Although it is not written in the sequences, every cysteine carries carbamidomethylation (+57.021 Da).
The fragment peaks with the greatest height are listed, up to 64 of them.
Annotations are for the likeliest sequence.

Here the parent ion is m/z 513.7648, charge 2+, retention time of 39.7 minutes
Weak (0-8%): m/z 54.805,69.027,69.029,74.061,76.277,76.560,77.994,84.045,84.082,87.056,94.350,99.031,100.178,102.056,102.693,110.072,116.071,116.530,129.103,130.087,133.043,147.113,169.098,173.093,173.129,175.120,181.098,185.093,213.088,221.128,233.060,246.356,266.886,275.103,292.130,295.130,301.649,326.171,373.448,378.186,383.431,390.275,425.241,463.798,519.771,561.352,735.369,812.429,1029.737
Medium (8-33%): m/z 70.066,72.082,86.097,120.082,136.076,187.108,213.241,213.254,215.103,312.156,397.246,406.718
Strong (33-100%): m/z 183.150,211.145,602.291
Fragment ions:
y5 602.291
internal-PI-CO 183.150
internal-PI 211.145
imm(P) 70.066
imm(V) 72.082
imm(L/I) 86.097
b2 215.103
y7++ 406.718
a2 187.108
b3 312.156
a4 397.246
y7 812.429
y1 175.120
b4 425.241
y5++ 301.649
internal-DPI 326.171
internal-DP 213.088
imm(N) 87.056
internal-DP-CO 185.093
imm(T) 74.061
Putative peptide: VDPIPNTDR (confidence 0.95)
PTMs: none
Matched intensity: 68%
Cleavages seen: 4 of 8
Protein match: Alpha-1,4 glucan phosphorylase (CNAG_06666, J9VRE2)
Neutral mass: 1025.515 Da

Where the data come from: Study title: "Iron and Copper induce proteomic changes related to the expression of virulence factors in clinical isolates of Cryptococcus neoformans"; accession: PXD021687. The sample material stems from Cryptococcus neoformans VNI. The sample: strain: clinical isolate 2807 (VNI); material: cytoplasmic protein extract of yeast cells; medium: minimal medium. The proteins were cleaved with trypsin. The mass spectrometer was Q Exactive HF.